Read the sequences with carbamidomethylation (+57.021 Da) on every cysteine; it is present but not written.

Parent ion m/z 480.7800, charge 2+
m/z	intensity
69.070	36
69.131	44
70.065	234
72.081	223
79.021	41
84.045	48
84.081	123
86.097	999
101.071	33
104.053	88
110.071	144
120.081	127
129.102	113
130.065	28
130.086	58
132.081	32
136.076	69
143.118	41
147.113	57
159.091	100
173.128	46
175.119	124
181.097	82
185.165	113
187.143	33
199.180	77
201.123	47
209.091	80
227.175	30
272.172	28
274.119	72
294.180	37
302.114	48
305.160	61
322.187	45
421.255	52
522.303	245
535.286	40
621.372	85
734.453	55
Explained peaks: imm(P) at 70.07, imm(V) at 72.08, imm(E-H2O) at 84.05, imm(L/I) at 86.10, imm(F) at 120.08, VT-CO internal at 173.13, y1 at 175.12, VT internal at 201.12, b2-H2O at 209.09, y2-NH3 at 305.16, y2 at 322.19, y3 at 421.26, y4 at 522.30, y5 at 621.37, y6 at 734.45
Sequences that fit:
1. EPLVTVFR (high)
Molecular formula: C45H73N11O12; Precursor error: +1.5 ppm; Explained intensity: 61%; Cleavages seen: 6 of 7; Protein match: Proton/glutamate-aspartate symporter (gltP, P21345); Residues: 183-190; Observed mass: 959.545 Da; Residues the ladder does not order: E1-P2

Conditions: Sample: Escherichia coli. Digest: trypsin. Run on Q Exactive, fragmented with HCD.